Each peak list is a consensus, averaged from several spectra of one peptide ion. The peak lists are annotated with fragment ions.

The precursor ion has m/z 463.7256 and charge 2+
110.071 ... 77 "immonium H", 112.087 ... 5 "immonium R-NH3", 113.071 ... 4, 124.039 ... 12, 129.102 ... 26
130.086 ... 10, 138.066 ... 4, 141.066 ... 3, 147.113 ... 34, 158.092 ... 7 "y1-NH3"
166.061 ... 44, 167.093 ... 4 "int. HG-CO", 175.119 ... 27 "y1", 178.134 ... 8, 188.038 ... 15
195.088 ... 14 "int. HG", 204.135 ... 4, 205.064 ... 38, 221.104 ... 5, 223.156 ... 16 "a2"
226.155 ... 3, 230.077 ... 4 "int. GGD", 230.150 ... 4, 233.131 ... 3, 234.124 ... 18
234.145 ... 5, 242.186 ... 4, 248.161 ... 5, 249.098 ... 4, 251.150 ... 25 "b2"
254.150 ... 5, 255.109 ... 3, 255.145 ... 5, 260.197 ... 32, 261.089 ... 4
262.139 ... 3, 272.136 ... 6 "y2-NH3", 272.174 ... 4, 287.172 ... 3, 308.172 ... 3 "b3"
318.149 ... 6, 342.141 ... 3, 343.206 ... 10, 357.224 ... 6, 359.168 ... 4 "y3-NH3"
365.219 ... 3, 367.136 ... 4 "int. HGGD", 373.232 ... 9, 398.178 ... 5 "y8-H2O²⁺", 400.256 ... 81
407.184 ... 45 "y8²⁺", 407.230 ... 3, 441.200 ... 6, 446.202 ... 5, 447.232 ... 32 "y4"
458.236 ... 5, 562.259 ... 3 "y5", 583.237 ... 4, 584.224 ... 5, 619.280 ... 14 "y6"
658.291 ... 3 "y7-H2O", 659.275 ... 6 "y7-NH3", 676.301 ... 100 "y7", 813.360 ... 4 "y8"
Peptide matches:
- IHGGDASNR, 99%
Modified residues: none | Share of listed intensity explained: 47% | Bonds covered: 6 of 8 | From protein: Acetylornithine deacetylase (argE, P23908) | Residues: 244-252 | Order not shown by the fragments: A6-N8

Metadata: The sample originates from Escherichia coli. How were the ions fragmented? By HCD.